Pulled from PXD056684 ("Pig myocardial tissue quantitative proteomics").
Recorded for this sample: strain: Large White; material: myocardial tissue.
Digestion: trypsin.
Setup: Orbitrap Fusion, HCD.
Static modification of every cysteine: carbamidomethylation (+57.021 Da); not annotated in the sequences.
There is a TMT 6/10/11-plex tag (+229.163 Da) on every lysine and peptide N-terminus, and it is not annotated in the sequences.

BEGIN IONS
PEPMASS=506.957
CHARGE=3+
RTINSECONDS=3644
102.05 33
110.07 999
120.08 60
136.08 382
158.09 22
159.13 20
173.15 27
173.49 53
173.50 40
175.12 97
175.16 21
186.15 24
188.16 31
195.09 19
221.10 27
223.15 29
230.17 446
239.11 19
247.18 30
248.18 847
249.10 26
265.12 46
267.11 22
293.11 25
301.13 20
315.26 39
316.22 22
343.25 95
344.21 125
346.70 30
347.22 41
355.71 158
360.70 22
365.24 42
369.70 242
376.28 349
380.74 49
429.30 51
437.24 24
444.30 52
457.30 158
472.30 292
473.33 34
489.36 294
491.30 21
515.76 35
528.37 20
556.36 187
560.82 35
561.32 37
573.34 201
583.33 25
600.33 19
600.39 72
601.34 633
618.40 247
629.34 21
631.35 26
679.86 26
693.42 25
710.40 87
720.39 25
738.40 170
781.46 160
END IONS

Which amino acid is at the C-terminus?
Lysine, written K.

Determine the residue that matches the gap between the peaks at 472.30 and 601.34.
The peaks are 129.04 apart, matching glutamate (E) with residue mass 129.04.

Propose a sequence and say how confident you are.
LEEHYELK
Match confidence: 0.99
Alternatives: none

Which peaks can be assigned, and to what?
102.05 = imm. E, 110.07 = imm. H, 136.08 = imm. Y, 230.17 = intact tag, 239.11 = internal-EH-CO, 249.10 = internal-EH-H2O, 265.12 = internal-YE-CO, 267.11 = internal-EH, 293.11 = internal-YE, 301.13 = internal-HY, 315.26 = a1, 343.25 = b1, 360.70 = b4-H2O++, 369.70 = b4++, 376.28 = y1, 444.30 = a2, 472.30 = b2, 489.36 = y2, 515.76 = b6++, 573.34 = a3, 583.33 = b3-H2O, 600.39 = y3-H2O, 601.34 = b3, 618.40 = y3, 710.40 = a4, 720.39 = b4-H2O, 738.40 = b4, 781.46 = y4

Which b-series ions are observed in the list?
b1, b2, b3, b4 and b6.

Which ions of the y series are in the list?
y1, y2, y3 and y4.

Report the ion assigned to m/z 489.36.
That's y2 at m/z 489.36, in other words the last 2 residues (LK), charge 1+.

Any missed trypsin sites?
No missed cleavages.